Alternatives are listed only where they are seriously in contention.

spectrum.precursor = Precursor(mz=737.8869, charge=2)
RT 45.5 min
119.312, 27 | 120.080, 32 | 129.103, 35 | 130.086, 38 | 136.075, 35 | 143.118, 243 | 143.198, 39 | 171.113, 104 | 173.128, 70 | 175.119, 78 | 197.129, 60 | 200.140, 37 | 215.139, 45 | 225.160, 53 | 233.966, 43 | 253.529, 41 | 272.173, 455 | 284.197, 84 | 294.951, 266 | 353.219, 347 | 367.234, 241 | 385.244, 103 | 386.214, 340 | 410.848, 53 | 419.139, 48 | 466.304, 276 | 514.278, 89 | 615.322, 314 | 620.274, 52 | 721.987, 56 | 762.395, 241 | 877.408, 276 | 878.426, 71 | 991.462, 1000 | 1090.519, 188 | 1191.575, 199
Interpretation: GIITVNDFTQNPR
P(correct): 65%
Competing matches: GLITVNDFTQNPR (35%)
Leucine and isoleucine cannot be told apart here.
Neutral mass: 1473.759 Da
Fragment ions (top candidate): 120.080 (imm F); 143.118 (a2); 171.113 (b2); 175.119 (y1); 197.129 (int IT-H2O); 215.139 (int IT); 272.173 (y2); 284.197 (b3); 367.234 (b4-H2O); 385.244 (b4); 386.214 (y3); 466.304 (b5-H2O); 514.278 (y4); 615.322 (y5); 762.395 (y6); 877.408 (y7); 991.462 (y8); 1090.519 (y9); 1191.575 (y10)

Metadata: The sample was taken from Homo sapiens. Fragmentation used: HCD.